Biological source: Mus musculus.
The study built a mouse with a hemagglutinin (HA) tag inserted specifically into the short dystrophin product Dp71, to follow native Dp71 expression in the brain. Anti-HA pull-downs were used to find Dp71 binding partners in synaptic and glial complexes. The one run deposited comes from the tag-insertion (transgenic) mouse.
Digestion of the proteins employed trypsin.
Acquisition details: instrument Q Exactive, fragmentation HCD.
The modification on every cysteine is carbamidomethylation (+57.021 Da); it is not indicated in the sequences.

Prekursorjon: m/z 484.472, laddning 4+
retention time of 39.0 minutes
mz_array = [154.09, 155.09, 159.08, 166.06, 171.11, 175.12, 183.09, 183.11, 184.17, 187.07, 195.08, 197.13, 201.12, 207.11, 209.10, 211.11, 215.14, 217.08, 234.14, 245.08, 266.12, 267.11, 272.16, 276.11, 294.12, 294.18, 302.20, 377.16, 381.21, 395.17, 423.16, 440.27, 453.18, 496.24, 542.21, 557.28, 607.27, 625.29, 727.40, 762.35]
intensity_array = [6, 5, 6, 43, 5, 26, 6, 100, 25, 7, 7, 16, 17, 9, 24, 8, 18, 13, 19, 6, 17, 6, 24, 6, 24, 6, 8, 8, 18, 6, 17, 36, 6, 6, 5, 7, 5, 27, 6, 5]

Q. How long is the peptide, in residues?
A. Length: 16 residues.

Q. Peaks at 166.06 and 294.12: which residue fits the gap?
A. The spacing of 128.06 matches glutamine (Q), whose residue mass is 128.06.

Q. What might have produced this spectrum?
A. [Formyl]-HQEHKGEIDAHEDSFK, 0.85

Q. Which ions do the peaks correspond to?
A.
* 166.06 = b1
* 266.12 = a2
* 276.11 = b2-18
* 294.12 = b2
* 294.18 = y2
* 381.21 = y3
* 395.17 = a3
* 423.16 = b3
* 453.18 = internal-DAHE
* 496.24 = y4
* 542.21 = b4-18
* 607.27 = y5-18
* 625.29 = y5
* 762.35 = y6

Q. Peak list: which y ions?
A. y2, y3, y4, y5 and y6.

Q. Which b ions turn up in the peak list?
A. b1, b2 and b3.

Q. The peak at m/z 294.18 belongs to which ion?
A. The peak at m/z 294.18 is assigned to y2, which represents the last 2 residues (FK), charge 1+.

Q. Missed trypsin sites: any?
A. The enzyme failed to cut after K5, giving a count of 1.